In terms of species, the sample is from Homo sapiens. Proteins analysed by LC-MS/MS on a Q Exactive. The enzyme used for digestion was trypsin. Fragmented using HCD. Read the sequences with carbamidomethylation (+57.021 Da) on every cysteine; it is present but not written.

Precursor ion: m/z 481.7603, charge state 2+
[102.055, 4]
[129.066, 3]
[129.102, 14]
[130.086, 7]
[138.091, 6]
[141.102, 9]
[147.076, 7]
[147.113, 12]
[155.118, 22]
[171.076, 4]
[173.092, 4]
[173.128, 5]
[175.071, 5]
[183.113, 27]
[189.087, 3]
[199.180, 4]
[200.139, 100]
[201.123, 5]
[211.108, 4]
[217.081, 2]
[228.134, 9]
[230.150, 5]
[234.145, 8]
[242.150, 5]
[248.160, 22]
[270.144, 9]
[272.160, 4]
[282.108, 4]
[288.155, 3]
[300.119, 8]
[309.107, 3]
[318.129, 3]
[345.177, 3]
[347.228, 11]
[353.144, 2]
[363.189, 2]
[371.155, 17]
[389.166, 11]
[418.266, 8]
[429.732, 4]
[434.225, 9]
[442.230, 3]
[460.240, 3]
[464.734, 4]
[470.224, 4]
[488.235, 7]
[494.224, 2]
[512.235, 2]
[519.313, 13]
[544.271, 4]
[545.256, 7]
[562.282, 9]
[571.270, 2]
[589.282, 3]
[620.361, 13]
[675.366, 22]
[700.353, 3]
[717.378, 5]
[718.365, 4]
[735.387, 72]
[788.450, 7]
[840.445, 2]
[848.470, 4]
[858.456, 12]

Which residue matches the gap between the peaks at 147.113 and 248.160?
Gap 101.047: threonine (T), residue mass 101.048.

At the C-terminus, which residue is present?
K (lysine).

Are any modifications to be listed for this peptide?
Yes, it has deamidation on N3.

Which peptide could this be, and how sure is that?
1. NLN(+0.98)TTAVTK (firm, 99%)

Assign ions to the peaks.
200.139 = a2, 735.387 = y7, 248.160 = y2, 129.102 = y1-H2O, 620.361 = y6, 519.313 = y5, 147.113 = y1, 347.228 = y3, 389.166 = int N(+0.98)TTA, 228.134 = b2, 300.119 = int N(+0.98)TT-H2O, 418.266 = y4, 130.086 = y1-NH3, 545.256 = b5, 230.150 = y2-H2O, 201.123 = y4-NH3(2+), 717.378 = y7-H2O, 272.160 = int TAV, 848.470 = y8, 173.092 = int TA, 211.108 = b2-NH3, 718.365 = y7-NH3, 189.087 = int N(+0.98)T-CO, 318.129 = int N(+0.98)TT, 217.081 = int N(+0.98)T

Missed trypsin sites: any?
Zero.

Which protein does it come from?
Cytochrome P450 2C8 (CYP2C8, P10632), residues 466 to 474.

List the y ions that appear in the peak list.
y1, y2, y3, y4, y5, y6, y7 and y8.